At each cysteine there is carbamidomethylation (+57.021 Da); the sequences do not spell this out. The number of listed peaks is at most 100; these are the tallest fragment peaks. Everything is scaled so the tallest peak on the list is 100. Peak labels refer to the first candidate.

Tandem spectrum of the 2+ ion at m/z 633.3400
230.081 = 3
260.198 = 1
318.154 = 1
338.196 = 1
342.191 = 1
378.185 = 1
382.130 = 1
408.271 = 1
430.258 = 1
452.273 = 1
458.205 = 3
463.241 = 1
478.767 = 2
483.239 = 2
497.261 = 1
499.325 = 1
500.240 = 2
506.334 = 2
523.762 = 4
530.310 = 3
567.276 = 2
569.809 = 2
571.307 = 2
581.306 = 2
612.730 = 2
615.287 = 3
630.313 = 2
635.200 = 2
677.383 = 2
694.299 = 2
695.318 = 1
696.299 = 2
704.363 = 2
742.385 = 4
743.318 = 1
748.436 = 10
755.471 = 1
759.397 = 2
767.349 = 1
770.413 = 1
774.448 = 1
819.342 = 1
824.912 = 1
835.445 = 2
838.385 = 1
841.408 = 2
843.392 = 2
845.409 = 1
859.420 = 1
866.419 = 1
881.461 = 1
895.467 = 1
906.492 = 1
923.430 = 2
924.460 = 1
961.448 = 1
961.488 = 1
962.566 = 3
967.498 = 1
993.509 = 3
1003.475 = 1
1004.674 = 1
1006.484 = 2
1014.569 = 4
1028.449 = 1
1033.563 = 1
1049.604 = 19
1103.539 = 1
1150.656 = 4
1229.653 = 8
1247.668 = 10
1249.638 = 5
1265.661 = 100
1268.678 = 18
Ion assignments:
y(2): 260.198
b(4)-H2O: 500.240
y(4): 506.334
b(6)-NH3: 743.318
y(6): 748.436
b(7)-H2O: 841.408
b(7): 859.420
y(7): 962.566
b(8): 1006.484
y(8): 1049.604
y(9): 1150.656
Match: DTSK[hydroxyisobutyryl]NQVFLK (confidence 0.90)
Mods: hydroxyisobutyrylation on K4 | Calculated monoisotopic mass: 1264.6663 Da | Intensity explained: 16% | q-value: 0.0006 | Measured neutral mass: 1264.665 Da | Order taken from the database: N5-Q6, L9-K10

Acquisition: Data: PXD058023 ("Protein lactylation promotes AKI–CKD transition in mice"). The sample was sourced from Mus musculus. Experimental condition: material: kidney. Digested with trypsin. Spectra were acquired on timsTOF Pro. These are deconvoluted peaks, so an ion of higher charge, the precursor included, can appear at its 1+ m/z.